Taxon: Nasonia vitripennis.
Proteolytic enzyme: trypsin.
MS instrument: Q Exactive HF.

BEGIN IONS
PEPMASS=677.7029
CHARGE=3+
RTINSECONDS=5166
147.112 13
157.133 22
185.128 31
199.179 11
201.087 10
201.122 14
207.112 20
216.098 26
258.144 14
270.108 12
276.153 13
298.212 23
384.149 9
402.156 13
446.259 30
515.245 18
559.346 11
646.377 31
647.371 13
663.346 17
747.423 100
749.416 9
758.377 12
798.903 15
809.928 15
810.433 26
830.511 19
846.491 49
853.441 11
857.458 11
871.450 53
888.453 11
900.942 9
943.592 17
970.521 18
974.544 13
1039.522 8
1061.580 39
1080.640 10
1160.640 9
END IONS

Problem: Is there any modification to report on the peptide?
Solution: Yes, the peptide bears acetylation on the N-terminus.

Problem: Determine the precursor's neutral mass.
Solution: It comes to 2030.087 Da, via (m/z − 1.00728) × 3.

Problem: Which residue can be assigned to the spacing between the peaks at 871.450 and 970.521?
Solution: Measured gap 99.071 versus residue mass 99.068: a match to valine (V).

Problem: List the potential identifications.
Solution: [+42.0106]-ASSNLDKLVSQVTSLGIEK
Estimated probability: 0.99

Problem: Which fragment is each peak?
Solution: 147.112 y1, 201.087 b2, 201.122 int(VT), 216.098 int(SQ), 258.144 y2-18, 270.108 b3-18, 276.153 y2, 384.149 b4-18, 402.156 b4, 446.259 y4, 515.245 b5, 559.346 y5, 646.377 y6, 747.423 y7, 846.491 y8, 853.441 b8-18, 871.450 b8, 970.521 b9, 974.544 y9, 1061.580 y10, 1160.640 y11

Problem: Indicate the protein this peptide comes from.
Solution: RNA helicase (100113886, A0A7M7H5A1), residues 2 to 20.